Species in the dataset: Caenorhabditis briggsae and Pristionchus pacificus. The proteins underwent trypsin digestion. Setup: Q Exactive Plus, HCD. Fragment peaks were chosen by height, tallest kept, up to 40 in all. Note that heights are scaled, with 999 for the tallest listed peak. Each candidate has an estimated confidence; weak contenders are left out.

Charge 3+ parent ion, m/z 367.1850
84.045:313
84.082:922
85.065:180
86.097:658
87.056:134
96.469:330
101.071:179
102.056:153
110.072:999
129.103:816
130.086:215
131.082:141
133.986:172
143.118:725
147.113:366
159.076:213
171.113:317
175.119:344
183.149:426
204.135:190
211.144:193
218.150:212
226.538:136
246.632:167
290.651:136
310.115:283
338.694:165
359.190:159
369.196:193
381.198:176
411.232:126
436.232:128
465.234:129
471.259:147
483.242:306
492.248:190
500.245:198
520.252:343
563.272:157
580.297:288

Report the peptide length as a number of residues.
10 residues in total.

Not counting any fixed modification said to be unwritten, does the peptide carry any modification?
None to report.

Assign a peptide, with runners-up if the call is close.
DGHPLPNGHR (prob. 99%)

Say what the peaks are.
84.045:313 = ?
84.082:922 = ?
85.065:180 = ?
86.097:658 = immonium L/I
87.056:134 = immonium N
96.469:330 = ?
101.071:179 = ?
102.056:153 = ?
110.072:999 = immonium H
129.103:816 = ?
130.086:215 = ?
131.082:141 = ?
133.986:172 = ?
143.118:725 = ?
147.113:366 = ?
159.076:213 = ?
171.113:317 = ?
175.119:344 = y1
183.149:426 = ?
204.135:190 = ?
211.144:193 = ?
218.150:212 = ?
226.538:136 = ?
246.632:167 = ?
290.651:136 = y5^2+
310.115:283 = b3
338.694:165 = ?
359.190:159 = ?
369.196:193 = y3
381.198:176 = ?
411.232:126 = ?
436.232:128 = ?
465.234:129 = y4-H2O
471.259:147 = ?
483.242:306 = y4
492.248:190 = ?
500.245:198 = ?
520.252:343 = b5
563.272:157 = y5-NH3
580.297:288 = y5

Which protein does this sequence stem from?
Ketn-1 (WBGene00115220, A0A2A6C1B7, Pristionchus pacificus), residues 1319 to 1328.